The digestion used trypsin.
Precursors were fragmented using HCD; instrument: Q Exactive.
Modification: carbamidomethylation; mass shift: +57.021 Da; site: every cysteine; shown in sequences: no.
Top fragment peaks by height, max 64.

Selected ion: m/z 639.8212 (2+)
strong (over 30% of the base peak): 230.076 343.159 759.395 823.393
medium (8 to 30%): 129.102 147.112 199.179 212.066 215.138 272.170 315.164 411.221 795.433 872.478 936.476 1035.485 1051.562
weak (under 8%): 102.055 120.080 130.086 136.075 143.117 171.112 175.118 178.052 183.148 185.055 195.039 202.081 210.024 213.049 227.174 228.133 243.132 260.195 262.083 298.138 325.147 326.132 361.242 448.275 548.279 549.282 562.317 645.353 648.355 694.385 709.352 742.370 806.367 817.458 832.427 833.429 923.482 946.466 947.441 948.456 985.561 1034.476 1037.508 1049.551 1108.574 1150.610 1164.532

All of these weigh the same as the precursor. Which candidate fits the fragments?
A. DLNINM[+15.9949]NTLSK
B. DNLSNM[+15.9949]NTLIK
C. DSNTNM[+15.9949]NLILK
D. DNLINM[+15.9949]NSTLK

D (DNLINM[+15.9949]NSTLK).

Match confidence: 99%
Marked peaks: 129.102 y1-H2O, 130.086 y1-NH3, 147.112 y1, 199.179 int LI-CO, 202.081 a2, 212.066 b2-H2O, 213.049 b2-NH3, 215.138 int TL, 227.174 int LI, 228.133 int NL, 230.076 b2, 260.195 y2, 262.083 int NM[+15.9949], 315.164 a3, 325.147 b3-H2O, 326.132 b3-NH3, 343.159 b3, 361.242 y3, 448.275 y4, 562.317 y5, 645.353 y6-CH4SO, 709.352 y6, 759.395 y7-CH4SO, 806.367 y7-NH3, 823.393 y7, 872.478 y8-CH4SO, 936.476 y8, 985.561 y9-CH4SO, 1049.551 y9